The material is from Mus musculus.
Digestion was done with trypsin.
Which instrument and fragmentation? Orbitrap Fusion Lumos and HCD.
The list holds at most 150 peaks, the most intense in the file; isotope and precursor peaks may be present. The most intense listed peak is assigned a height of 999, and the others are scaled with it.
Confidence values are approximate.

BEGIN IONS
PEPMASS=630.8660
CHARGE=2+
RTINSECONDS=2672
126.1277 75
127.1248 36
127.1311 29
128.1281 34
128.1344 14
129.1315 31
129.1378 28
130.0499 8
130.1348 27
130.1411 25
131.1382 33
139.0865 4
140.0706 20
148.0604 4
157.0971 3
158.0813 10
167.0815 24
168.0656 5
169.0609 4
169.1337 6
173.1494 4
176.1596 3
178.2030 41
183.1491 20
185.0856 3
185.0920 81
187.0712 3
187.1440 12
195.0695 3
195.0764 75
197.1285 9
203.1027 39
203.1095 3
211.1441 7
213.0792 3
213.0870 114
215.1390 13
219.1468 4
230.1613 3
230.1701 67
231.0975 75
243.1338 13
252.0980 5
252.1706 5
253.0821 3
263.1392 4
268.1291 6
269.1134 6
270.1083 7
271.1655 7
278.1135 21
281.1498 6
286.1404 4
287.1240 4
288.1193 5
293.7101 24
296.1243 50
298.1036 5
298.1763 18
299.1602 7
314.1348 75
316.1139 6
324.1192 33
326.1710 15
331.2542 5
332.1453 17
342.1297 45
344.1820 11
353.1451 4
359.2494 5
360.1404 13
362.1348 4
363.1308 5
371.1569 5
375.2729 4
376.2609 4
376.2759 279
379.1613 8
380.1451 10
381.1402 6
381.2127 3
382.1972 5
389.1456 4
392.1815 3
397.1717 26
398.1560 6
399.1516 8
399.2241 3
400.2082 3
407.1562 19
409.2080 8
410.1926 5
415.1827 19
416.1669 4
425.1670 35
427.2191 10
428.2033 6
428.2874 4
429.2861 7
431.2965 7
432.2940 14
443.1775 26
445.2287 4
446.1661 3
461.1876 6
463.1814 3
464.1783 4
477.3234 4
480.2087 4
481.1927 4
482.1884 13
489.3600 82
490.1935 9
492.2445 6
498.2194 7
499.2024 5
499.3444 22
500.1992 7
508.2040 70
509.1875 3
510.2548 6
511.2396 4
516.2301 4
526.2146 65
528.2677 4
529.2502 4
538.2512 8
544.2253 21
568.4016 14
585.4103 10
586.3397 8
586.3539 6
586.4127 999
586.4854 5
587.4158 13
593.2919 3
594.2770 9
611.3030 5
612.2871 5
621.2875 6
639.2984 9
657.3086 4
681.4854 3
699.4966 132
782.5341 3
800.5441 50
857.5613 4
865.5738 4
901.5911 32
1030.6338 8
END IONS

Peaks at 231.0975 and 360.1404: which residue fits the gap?
The residue matching the gap of 129.0429 is glutamate (E), residue mass 129.0426.

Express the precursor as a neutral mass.
Applying (m/z − 1.00728) × 2 yields 1259.717 Da.

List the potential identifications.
{"ETETTLPIK(tmt)": "99%"}

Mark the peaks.
y3	586.4127
y1	376.2759
y4	699.4966
b2-18	213.0870
y2	489.3600
b2	231.0975
tag reporter	126.1277
intact tag	230.1701
y5	800.5441
b3-18	342.1297
a2	203.1027
tag reporter	127.1248
tag reporter	128.1281
tag reporter	131.1382
y6	901.5911
tag reporter	129.1315
tag reporter	127.1311
tag reporter	129.1378
tag reporter	130.1348
b4-18	443.1775
tag reporter	130.1411
b5-18	544.2253
internal LP-28	183.1491
a3	332.1453
y3-18	568.4016
tag reporter	128.1344
b3	360.1404
y3 13C	587.4158
internal TL	215.1390
internal TL-28	187.1440
internal TL-18	197.1285
y7	1030.6338
internal LP	211.1441
b4	461.1876
y1-17	359.2494
b6-18	657.3086
internal ETTL	445.2287
y5-18	782.5341
y4-18	681.4854

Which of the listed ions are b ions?
b2, b3 and b4.

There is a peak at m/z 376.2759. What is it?
Ion: y1. m/z: 376.2759. Corresponds to the last residue (K), charge 1+.

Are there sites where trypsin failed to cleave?
Zero missed sites.